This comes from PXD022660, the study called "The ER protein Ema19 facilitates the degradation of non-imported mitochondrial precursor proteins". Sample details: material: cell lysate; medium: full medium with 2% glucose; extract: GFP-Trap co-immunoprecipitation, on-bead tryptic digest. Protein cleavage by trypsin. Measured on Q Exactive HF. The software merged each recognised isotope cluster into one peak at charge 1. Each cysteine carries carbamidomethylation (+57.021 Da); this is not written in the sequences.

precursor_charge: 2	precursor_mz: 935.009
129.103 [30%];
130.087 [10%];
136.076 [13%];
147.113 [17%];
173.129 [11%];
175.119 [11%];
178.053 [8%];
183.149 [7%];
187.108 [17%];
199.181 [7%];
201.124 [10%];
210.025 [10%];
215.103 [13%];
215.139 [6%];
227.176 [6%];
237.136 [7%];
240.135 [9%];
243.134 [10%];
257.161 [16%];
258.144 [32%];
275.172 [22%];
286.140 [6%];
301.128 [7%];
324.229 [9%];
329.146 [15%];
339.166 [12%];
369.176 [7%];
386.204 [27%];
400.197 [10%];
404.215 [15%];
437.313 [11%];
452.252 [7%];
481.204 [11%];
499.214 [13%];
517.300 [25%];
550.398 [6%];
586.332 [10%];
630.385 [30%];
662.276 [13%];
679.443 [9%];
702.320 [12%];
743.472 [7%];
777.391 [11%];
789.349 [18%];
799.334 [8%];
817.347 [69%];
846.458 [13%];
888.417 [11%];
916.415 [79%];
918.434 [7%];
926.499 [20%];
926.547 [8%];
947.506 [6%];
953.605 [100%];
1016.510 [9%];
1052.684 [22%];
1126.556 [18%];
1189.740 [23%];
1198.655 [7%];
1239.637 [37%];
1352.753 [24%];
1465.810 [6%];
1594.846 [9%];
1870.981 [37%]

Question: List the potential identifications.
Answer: DVNSTYHVPLLLLEQK
ID confidence: 0.99

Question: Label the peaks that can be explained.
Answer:
129.103	y1-H2O
130.087	y1-NH3
136.076	imm. Y
147.113	y1
187.108	a2
199.181	internal LL-CO
215.103	b2
215.139	internal LE-CO
227.176	internal LL
237.136	internal HV
243.134	internal LE
257.161	y2-H2O
258.144	y2-NH3
275.172	y2
301.128	internal YH
324.229	internal PLL
329.146	b3
386.204	y3-H2O
400.197	internal YHV
404.215	y3
437.313	internal PLLL
499.214	b5-H2O
517.300	y4
550.398	internal PLLLL
630.385	y5
662.276	b6-H2O
679.443	internal PLLLLE
743.472	y6
799.334	b7-H2O
817.347	b7
916.415	b8
926.499	parent-NH3++
953.605	y8
1052.684	y9
1126.556	b10
1189.740	y10
1239.637	b11
1465.810	b13
1594.846	b14

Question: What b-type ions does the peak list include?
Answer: b2, b3, b7, b8, b10, b11, b13 and b14.

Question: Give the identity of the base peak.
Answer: Assignment for m/z 953.605: y8, i.e. the last 8 residues (PLLLLEQK), charge 1+.

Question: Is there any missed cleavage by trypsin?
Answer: No missed sites.